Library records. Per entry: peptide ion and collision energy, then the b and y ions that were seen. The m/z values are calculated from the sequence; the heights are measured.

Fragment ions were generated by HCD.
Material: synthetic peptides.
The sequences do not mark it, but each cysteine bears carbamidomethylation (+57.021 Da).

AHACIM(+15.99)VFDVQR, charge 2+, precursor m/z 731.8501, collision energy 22
175.119(0.05) "y1"
209.103(0.96) "b2"
280.140(0.35) "b3"
303.178(0.04) "y2"
402.246(0.16) "y3"
440.171(0.12) "b4"
517.273(0.04) "y4"
553.255(0.19) "b5"
627.802(0.07) "y10 2+"
664.341(0.23) "y5"
696.332(0.34) "y11 2+"
763.410(0.17) "y6"
799.359(0.13) "b7"
910.445(0.27) "y7"
946.427(0.05) "b8"
1023.529(0.16) "y8"
1061.454(0.16) "b9"
1183.560(0.40) "y9"
1254.597(1.00) "y10"

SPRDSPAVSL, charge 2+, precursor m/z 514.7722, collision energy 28
132.102(0.17) "y1"
219.134(0.94) "y2"
318.202(0.04) "y3"
320.656(0.05) "b6 2+"
356.175(0.11) "b7 2+"
405.709(0.14) "b8 2+"
449.225(0.16) "b9 2+"
456.220(0.02) "b4"
486.292(0.02) "y5"
543.252(0.05) "b5"
711.342(0.70) "b7"
810.410(1.00) "b8"
897.442(0.13) "b9"

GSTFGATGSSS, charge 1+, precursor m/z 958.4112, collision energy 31
193.082(0.22) "y2"
246.108(0.49) "b3"
393.177(0.19) "b4"
438.183(1.00) "y5"
509.220(0.42) "y6"
521.235(0.42) "b6"
566.242(0.40) "y7"
622.283(0.19) "b7"
713.310(0.54) "y8"
766.337(0.18) "b9"